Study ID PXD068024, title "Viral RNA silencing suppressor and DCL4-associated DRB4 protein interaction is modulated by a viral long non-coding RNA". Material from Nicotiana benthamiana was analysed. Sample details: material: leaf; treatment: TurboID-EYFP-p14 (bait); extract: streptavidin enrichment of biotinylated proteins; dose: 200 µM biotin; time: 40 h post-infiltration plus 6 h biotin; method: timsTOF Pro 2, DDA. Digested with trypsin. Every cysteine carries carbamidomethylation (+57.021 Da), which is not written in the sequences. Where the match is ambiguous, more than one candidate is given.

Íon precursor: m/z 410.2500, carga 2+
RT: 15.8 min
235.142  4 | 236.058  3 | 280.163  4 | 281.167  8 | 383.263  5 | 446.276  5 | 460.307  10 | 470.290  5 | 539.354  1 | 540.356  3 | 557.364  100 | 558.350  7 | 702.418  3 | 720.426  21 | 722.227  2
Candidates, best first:
  VYPTVIK: almost certain
Modified residues: none
Elemental formula: C40H66N8O10
Explained intensity: 77%
Bonds covered: 3 of 6
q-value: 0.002
Measured neutral mass: 818.485 Da
Fragment matches:
460.31: y4
557.36: y5
720.43: y6
539.35: y5-H2O
702.42: y6-H2O
235.14: a2